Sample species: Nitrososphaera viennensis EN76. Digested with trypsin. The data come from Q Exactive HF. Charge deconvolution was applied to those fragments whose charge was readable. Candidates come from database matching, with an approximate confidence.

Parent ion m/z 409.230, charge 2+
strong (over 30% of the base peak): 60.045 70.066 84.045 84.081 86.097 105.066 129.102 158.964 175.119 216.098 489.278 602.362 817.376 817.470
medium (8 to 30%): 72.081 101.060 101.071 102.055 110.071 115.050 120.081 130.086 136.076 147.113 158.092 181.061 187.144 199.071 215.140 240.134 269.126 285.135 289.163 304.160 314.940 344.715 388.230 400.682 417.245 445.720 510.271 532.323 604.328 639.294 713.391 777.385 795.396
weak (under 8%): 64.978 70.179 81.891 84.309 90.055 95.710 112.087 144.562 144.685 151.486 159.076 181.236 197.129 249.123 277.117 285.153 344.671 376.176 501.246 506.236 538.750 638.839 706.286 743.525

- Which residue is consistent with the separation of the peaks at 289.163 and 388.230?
  Measured gap 99.067 versus residue mass 99.068: a match to valine (V).

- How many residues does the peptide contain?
  8 residues long.

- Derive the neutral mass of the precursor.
  816.445 Da, found by subtracting 1.00728 from the m/z and multiplying the difference by 2.

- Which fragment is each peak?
  60.045 = a1, 72.081 = imm V, 84.045 = imm Q-17, 86.097 = imm L/I, 101.071 = imm Q, 112.087 = imm R-17, 158.092 = y1-17, 175.119 = y1, 199.071 = b2-17, 216.098 = b2, 289.163 = y3, 388.230 = y4, 489.278 = y5, 602.362 = y6, 713.391 = y7-17

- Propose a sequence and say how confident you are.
  1) SQLTVGGR (prob. 0.99)

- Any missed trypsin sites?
  No missed sites.